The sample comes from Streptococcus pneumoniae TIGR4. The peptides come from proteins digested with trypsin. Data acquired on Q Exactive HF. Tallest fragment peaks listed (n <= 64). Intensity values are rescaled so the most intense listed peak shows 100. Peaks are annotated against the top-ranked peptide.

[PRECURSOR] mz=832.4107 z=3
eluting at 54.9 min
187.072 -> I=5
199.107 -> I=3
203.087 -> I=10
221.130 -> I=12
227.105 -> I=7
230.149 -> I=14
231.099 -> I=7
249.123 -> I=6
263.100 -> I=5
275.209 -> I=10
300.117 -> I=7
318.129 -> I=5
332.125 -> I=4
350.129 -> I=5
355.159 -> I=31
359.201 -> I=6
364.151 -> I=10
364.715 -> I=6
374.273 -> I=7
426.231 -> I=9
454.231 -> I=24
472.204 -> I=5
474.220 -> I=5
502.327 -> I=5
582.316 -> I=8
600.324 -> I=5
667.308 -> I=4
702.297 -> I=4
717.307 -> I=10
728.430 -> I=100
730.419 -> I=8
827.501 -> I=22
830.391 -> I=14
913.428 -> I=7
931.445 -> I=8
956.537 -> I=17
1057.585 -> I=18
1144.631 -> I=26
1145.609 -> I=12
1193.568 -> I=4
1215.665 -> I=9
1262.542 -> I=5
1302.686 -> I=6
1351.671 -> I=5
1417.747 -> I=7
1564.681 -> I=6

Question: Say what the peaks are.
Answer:
275.21,y2+ +KK
374.27,y3+ +V
502.33,y4+ +Q
728.43,y6+ +PE
364.72,y6++
827.50,y7+ +V
956.54,y8+ +E
1057.59,y9+ +T
1144.63,y10+ +S
1215.67,y11+ +A
1302.69,y12+ +S
230.15,b2+ +TK
474.22,b4+ +EN[+0.9840]
717.31,b7+ +GGE
830.39,b8+ +I
931.45,b9+ +T
913.43,b9-H2O+
1262.54,b12-H2O+
667.31,b13-H2O++
187.07,int. GE
221.13,int. TF-CO
231.10,int. TE
249.12,int. TF
300.12,int. STE-H2O
318.13,int. STE
355.16,int. PEQ
364.15,int. TFD
454.23,int. VPEQ

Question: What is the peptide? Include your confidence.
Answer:
- TKEN[+0.9840]GGEITFDSASTEVPEQVKK, probability 0.98

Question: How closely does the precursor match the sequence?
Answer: Calculated m/z: 832.4098; error: +1.1 ppm.